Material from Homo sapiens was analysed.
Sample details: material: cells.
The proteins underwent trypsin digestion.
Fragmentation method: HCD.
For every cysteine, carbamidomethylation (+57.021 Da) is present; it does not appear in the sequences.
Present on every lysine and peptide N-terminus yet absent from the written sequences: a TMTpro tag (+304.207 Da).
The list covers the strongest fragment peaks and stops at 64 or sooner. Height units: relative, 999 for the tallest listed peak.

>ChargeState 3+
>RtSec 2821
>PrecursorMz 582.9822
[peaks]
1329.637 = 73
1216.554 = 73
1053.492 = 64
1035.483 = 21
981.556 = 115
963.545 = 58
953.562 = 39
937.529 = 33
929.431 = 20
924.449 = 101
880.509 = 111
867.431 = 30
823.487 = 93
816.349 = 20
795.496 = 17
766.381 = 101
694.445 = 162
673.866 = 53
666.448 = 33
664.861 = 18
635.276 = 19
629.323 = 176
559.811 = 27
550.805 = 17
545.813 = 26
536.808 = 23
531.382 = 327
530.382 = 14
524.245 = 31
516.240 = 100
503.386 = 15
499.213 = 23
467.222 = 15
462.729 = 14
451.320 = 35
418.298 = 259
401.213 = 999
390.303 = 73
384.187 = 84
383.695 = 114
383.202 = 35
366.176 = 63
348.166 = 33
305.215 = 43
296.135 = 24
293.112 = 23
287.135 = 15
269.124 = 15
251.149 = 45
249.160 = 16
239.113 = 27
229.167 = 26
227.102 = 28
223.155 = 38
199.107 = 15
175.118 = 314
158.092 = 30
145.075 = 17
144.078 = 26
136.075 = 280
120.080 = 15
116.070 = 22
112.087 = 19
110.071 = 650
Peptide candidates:
1. ILYEGTHLDPER (firm, 99%)
Formula: C72[13C]7H124N18[15N]2O24; Precursor mass error: -1.4 ppm; Backbone bonds with an ion: 10 of 11; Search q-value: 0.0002; Protein's organism: Homo sapiens; Measured neutral mass: 1745.925 Da; Order not shown by the fragments: P10-E11
Assigned peaks: y1 +R (175.118), y3 +PE (401.213), y4 +D (516.240), y5 +L (629.323), y6 +H (766.381), y6++ (383.695), y7 +T (867.431), y8 +G (924.449), y8++ (462.729), y9 +E (1053.492), y10 +Y (1216.554), y11 +L (1329.637), b1 +I (418.298), b2 +L (531.382), b3 +Y (694.445), b4 +E (823.487), b5 +G (880.509), b6 +T (981.556), b7++ +H (559.811), b9++ +LD (673.866), y1-NH3 (158.092), y2-NH3 (287.135), y3-H2O (383.202), y3-NH3 (384.187), y4-NH3 (499.213), y9-H2O (1035.483), b6-H2O (963.545), b7-H2O++ (550.805), b9-H2O++ (664.861), a1 (390.303), a2 (503.386), a3 (666.448), a4 (795.496), a6 (953.562), int. PE-CO (199.107), int. HL-CO (223.155), int. PE (227.102), int. TH (239.113), int. HL (251.149), int. YE (293.112), int. GTH (296.135), int. HLD (366.176), int. THLD (467.222), H immonium (110.071), R-NH3 immonium (112.087), Y immonium (136.075), intact tag (305.215)